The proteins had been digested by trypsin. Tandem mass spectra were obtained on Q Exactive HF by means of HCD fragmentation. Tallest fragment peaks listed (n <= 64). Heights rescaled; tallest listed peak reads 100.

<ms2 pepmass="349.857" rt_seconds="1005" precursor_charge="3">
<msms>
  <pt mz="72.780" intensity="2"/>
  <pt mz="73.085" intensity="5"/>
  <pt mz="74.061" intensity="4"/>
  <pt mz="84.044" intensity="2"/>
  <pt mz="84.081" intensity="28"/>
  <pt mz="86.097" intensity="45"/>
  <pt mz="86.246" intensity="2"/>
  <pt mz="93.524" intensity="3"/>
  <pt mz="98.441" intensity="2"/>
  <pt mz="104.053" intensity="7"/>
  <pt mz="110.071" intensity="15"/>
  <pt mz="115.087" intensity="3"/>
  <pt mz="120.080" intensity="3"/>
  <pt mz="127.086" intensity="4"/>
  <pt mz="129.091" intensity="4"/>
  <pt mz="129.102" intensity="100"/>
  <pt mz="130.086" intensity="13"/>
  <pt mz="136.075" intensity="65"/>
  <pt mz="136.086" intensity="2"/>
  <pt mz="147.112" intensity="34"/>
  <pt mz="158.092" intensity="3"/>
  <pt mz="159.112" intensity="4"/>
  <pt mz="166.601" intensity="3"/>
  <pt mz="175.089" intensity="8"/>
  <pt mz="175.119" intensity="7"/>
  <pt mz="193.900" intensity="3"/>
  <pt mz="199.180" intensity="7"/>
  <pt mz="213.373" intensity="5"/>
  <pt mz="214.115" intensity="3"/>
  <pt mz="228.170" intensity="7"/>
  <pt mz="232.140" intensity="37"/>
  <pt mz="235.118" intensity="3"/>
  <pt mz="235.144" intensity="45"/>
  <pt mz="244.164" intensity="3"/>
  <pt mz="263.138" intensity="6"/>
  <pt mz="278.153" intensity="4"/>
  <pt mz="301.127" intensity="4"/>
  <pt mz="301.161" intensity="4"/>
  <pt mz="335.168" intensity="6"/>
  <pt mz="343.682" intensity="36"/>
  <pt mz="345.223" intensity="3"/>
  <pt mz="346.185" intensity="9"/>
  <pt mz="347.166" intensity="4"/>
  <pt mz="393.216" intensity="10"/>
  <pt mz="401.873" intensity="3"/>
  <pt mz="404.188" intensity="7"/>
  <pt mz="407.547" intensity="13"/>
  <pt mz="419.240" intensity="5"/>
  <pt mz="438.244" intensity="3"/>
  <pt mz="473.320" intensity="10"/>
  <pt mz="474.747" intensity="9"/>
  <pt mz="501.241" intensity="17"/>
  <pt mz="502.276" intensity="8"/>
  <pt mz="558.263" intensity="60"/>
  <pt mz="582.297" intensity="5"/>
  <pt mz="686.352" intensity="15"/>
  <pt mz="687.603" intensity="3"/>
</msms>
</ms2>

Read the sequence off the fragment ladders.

With a charge of 3+, the precursor at m/z 349.857 amounts to 1046.549 Da as a neutral molecule.

y series from the C-terminal end, starting value H2O + H+ (19.018):
y1 175.119: +156.101 = R
y2 232.140: +57.021 = G
y3 347.166: +115.026 = a mass that would fit D
y4 404.188: +57.022 = G
y5 501.241: +97.053 = P
y6 558.263: +57.022 = G
y7 686.352: +128.089 = K
Last y ion to MH+: 361.20 = an open gap

Putting the steps together: {361.20}KGPG{115.026}GR. This is not a full sequence.

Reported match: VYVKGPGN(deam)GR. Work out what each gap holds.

361.20: VYV, 361.200 by calculation
115.026: N(deam), 115.027 by calculation
Peptide mass: 1046.551 Da (calculated).

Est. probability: 98%
Peak assignments: 84.081 (K-NH3 immonium); 136.075 (Y immonium); 158.092 (y1-NH3); 175.119 (y1); 228.170 (int. VK); 232.140 (y2); 235.144 (a2); 263.138 (b2); 335.168 (y7-NH3²⁺); 343.682 (y7²⁺); 347.166 (y3); 393.216 (y8²⁺); 404.188 (y4); 474.747 (y9²⁺); 501.241 (y5); 558.263 (y6); 686.352 (y7)